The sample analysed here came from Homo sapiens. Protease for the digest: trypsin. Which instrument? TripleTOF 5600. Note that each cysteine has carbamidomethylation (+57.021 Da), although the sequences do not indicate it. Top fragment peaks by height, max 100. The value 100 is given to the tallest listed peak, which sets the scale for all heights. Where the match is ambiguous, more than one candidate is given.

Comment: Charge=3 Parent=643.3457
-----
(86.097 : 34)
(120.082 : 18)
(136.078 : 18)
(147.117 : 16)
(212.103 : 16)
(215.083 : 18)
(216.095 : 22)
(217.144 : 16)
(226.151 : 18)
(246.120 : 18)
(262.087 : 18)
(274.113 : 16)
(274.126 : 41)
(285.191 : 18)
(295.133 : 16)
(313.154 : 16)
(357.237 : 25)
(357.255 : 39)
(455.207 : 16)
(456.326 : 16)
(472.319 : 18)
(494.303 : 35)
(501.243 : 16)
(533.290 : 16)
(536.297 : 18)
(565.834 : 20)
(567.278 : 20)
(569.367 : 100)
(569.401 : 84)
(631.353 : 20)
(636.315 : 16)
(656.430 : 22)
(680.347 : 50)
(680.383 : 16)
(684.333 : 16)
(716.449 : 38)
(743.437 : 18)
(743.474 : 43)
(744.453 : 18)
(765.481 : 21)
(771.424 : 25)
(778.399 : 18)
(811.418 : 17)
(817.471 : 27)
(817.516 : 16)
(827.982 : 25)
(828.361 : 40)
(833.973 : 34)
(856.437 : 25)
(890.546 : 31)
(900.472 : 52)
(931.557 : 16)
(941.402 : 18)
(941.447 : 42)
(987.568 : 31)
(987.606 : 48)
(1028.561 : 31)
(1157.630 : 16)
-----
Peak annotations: 472.32 y4; 569.37 y5; 285.19 y5 2+; 716.45 y6; 931.56 y8; 1157.63 y10; 827.98 y14 2+; 771.42 b6; 900.47 b7; 680.35 b11 2+; 246.12 a2; 313.15 int(PNT); 86.10 Imm-L/I; 120.08 Imm-F
Match: SWQKIQEPNTFPAILR (confidence 0.90)
Modifications: none; Calculated mass: 1927.0316 Da; Precursor mass error: -8.5 ppm; Intensity explained: 29%; Cleavages seen: 7 of 15; Protein: N-acetylglucosamine-6-sulfatase (GNS, P15586); Protein positions: 122-137; Measured neutral mass: 1927.015 Da; Stretches of unproven order: S1-W2, Q3-Q6, N9-T10, A13-R16